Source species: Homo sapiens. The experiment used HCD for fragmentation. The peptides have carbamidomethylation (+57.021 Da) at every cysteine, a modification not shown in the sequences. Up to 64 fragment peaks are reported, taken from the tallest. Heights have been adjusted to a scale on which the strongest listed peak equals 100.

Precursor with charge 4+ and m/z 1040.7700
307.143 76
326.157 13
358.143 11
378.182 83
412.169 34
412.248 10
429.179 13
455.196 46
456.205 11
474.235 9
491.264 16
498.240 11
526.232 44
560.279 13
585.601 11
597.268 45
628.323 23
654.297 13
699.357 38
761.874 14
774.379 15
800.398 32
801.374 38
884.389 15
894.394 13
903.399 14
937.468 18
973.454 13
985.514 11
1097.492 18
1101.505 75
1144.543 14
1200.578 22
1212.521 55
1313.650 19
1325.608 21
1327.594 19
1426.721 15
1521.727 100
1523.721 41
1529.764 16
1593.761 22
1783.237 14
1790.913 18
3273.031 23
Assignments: {"y2": 307.143, "y3": 378.182, "y4": 491.264, "y5": 628.323, "y6": 699.357, "y7": 800.398, "y8": 937.468, "y9": 1097.492, "y10": 1212.521, "y11": 1325.608, "y13": 1521.727, "y4-NH3": 474.235, "y11-H2O^2": 654.297}
Rank 1: PQEAAQFTSQVIILNHPGQISAGYSPVIDCHTAHIACK isolated at M+1 [fairly confident]
PTMs: only the fixed ones
Formula: C182H284N52O56S2
Theoretical neutral mass: 4158.0415 Da
Bond coverage: 11 of 37
Residues the ladder does not order: P1-S25, P26-V27, C37-K38